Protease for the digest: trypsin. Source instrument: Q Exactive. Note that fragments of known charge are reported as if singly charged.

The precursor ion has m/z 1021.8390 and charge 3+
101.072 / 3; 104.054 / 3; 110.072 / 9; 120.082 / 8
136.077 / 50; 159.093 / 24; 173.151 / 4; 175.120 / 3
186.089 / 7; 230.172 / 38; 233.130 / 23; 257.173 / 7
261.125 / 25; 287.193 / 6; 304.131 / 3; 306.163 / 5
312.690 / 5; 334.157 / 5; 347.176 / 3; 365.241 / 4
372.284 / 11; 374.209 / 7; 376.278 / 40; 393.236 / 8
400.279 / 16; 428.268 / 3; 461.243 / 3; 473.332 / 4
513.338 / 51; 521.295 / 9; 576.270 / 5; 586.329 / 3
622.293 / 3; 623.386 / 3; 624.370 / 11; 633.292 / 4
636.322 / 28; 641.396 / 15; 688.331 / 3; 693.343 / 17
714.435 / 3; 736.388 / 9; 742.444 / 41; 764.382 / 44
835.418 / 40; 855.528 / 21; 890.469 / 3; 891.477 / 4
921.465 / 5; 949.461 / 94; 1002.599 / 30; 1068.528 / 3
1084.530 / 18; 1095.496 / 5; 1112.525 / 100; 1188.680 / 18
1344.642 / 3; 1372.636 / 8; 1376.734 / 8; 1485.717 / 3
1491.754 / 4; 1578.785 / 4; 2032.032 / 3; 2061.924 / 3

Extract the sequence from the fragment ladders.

Given a precursor m/z of 1021.8390 and a charge of 3+, the neutral mass equals 3062.495 Da.

y fragments, read from the C-terminus, starting with one water and one proton (19.018):
y1 376.278: +357.260 = K(+229.16)
y2 513.338: +137.060 = H
y3 641.396: +128.058 = Q
y4 742.444: +101.048 = T
y5 855.528: +113.084 = L/I
y6 1002.599: +147.071 = F
y7 1188.680: +186.081 = W
y9 1376.734: +188.054 = a gap that could be G + M
The last y ion falls 1686.77 short of MH+, which corresponds to residues left unassigned

b ladder as read from the N-terminus, with a proton (1.007) as the base:
b1 393.236: +392.229 = Y with the terminal +229.16
b2 521.295: +128.059 = Q
b3 636.322: +115.027 = D
b4 693.343: +57.021 = G
b5 764.382: +71.039 = A
b6 835.418: +71.036 = A
b7 949.461: +114.043 = N
b8 1112.525: +163.064 = Y
b10 1372.636: +260.111 = a gap that could be L/I + M(+15.99), or P + Y
b11 1485.717: +113.081 = L/I
b 2061.924: +576.207 = residues left unassigned

Given the precursor mass, the b ion at 1485.717 and the y ion at 1376.734 break bonds that are 202.06 apart: a gap that could be A + M, or D + S

Putting the steps together: [+229.1629]-YQDGAANY<gap 260.111>L<gap 202.06><gap 188.054>WFLTQHK[+229.1629]. This is not a full sequence. L = Leu or Ile.

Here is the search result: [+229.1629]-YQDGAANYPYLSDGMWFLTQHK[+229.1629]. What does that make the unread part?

Gap 260.111 -> PY (260.116)
Gap 202.06 -> SD (202.059)
Gap 188.054 -> GM (188.062)
The whole peptide comes to 3062.500 Da, against 3062.495 measured.

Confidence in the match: high
Labelled peaks:
- 1112.525: b_8+
- 949.461: b_7+
- 513.338: y_2+
- 136.077: imm(Y)
- 764.382: b_5+
- 742.444: y_4+
- 835.418: b_6+
- 376.278: y_1+
- 230.172: intact tag
- 1002.599: y_6+
- 636.322: b_3+
- 261.125: int YP
- 159.093: imm(W)
- 233.130: int YP-CO
- 855.528: y_5+
- 1084.530: a_8+
- 1188.680: y_7+
- 693.343: b_4+
- 641.396: y_3+
- 624.370: y_3-NH3+
- 110.072: imm(H)
- 736.388: a_5+
- 521.295: b_2+
- 1376.734: y_9+
- 1372.636: b_10+
- 120.082: imm(F)
- 393.236: b_1+
- 186.089: int AN
- 257.173: y_2++
- 374.209: int PYL
- 312.690: y_3-NH3++
- 306.163: int WF-CO
- 576.270: int PYLSD
- 334.157: int WF
- 1095.496: b_8-NH3+
- 921.465: a_7+
- 633.292: int PYLSDG
- 365.241: a_1+
- 586.329: y_7-NH3++
- 1485.717: b_11+
- 2061.924: b_16+
- 428.268: y_5++
- 461.243: int PYLS
- 1344.642: a_10+
- 104.054: imm(M)
- 623.386: y_3-H2O+
- 101.072: imm(Q)